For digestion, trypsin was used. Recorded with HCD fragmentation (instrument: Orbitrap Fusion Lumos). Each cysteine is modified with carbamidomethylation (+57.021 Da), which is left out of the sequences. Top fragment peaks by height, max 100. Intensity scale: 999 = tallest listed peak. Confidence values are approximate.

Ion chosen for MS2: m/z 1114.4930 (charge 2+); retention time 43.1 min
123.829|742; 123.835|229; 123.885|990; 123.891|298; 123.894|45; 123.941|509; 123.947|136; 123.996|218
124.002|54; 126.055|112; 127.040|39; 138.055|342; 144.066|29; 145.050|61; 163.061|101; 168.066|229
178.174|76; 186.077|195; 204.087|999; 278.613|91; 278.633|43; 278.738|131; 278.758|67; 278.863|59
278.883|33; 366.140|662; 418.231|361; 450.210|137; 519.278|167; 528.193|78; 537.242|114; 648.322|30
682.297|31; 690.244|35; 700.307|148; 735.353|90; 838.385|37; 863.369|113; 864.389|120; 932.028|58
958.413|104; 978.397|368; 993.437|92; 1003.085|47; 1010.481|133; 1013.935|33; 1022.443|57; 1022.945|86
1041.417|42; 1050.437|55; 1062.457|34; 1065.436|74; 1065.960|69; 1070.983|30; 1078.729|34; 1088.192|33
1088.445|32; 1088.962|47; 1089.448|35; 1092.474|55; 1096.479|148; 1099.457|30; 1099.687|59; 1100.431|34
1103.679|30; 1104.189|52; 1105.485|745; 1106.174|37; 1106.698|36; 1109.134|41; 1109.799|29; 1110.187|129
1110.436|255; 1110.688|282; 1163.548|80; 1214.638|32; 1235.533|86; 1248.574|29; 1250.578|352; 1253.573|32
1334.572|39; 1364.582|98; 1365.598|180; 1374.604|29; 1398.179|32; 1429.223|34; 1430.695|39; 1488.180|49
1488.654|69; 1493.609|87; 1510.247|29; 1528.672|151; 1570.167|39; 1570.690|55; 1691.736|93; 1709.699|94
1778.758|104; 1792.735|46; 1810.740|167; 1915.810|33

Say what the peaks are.
418.231 y4, 450.210 b4, 519.278 y5, 537.242 b5, 648.322 y6, 682.297 b6-H2O, 700.307 b6, 735.353 y7, 863.369 b7, 864.389 y8, 958.413 y17++, 978.397 b8, 993.437 y9, 1013.935 y18-NH3++, 1022.443 y18++, 1022.945 y18++ isotope, 1065.436 b9, 1065.960 y19++, 1105.485 prec-H2O++, 1163.548 y11, 1235.533 b11, 1250.578 y12, 1364.582 b12, 1365.598 y13, 1493.609 b13, 1528.672 y14, 1691.736 y15, 1709.699 b15, 1778.758 y16, 1792.735 b16-H2O, 1810.740 b16, 1915.810 y17

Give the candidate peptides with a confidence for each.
{"PSQHSYYDSGLEESETPSSK": "99%"}

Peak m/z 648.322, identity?
What appears at m/z 648.322 is y6, namely the last 6 residues (ETPSSK), charge 1+.

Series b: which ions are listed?
b4, b5, b6, b7, b8, b9, b11, b12, b13, b15 and b16.